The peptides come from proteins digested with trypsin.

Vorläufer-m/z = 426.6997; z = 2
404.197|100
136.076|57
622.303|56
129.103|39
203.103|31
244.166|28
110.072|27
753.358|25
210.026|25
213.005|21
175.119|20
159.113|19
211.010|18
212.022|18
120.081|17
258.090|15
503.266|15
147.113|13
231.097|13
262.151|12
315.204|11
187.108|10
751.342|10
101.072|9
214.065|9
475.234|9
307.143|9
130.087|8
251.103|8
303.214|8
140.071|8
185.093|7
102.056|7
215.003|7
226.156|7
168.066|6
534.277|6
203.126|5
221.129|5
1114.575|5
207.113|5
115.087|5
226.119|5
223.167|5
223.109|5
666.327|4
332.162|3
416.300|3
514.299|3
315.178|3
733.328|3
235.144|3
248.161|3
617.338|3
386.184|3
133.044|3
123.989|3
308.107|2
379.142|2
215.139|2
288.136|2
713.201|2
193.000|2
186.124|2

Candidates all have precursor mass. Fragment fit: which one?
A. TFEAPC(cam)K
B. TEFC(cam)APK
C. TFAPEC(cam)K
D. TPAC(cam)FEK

The answer is B. Ion types: b and y; matched: 5 for A, 7 for B, 3 for C and 2 for D.

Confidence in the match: very strong, 99%
Peaks accounted for: 102.056 -> imm E; 120.081 -> imm F; 129.103 -> y1-H2O; 130.087 -> y1-NH3; 133.044 -> imm C(cam); 147.113 -> y1; 203.103 -> a2; 226.156 -> y2-H2O; 231.097 -> b2; 244.166 -> y2; 315.204 -> y3; 379.142 -> int(FC(cam)A); 475.234 -> y4; 622.303 -> y5; 733.328 -> y6-H2O; 751.342 -> y6